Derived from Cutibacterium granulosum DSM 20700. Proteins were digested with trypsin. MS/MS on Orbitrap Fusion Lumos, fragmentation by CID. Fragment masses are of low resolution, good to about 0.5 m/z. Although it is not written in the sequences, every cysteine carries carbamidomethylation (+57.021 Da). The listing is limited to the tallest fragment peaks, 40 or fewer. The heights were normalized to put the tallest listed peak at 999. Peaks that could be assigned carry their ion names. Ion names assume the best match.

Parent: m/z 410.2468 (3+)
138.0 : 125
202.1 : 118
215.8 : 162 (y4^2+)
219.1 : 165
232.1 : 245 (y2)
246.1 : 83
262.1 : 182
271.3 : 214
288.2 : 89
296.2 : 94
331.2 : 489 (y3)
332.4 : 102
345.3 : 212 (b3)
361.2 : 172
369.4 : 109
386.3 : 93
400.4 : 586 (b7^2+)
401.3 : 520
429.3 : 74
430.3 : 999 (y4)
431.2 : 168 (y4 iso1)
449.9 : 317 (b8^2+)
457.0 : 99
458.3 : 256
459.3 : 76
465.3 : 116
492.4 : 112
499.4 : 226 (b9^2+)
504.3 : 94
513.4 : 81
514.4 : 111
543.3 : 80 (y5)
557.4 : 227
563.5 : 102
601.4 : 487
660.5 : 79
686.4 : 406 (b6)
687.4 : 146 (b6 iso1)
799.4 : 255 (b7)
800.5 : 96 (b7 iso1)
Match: SEKVELIVVGR
Confidence: 99%
PTMs: none | Molecular formula: C54H97N15O17 | Theoretical neutral mass: 1227.7187 Da | Precursor error: -0.1 ppm | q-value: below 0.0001 | Source protein: Universal stress protein UspA (L860_07965, A0A9X5LSZ0) | Order not shown by the fragments: S1-K3, V4-L6, G10-R11